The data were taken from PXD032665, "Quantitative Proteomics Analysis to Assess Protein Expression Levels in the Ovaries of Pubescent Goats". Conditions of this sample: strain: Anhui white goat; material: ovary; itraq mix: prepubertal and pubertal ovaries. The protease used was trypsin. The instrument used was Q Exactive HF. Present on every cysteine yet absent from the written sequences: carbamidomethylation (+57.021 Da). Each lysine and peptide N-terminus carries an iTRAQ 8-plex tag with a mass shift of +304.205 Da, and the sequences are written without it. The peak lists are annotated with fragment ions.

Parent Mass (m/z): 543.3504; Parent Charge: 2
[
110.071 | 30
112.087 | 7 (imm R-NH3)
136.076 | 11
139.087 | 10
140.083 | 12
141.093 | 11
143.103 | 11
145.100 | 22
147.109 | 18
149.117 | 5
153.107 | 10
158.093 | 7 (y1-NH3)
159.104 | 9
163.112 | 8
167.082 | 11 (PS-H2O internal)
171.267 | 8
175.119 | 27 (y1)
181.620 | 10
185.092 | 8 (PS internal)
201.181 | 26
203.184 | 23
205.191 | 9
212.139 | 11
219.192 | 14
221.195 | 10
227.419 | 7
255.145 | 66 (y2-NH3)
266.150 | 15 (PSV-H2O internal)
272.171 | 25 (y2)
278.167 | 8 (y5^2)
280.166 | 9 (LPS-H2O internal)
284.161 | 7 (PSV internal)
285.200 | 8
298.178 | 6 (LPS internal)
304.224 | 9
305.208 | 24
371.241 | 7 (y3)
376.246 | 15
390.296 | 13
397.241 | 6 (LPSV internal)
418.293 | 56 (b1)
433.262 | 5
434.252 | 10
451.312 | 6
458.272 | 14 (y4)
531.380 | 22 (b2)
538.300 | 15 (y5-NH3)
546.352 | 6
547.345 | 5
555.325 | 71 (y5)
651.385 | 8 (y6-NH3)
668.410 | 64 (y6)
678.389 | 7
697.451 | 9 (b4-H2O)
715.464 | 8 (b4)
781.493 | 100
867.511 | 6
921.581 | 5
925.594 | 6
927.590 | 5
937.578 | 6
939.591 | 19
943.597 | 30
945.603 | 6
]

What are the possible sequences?
1. ILPSVPR: highly likely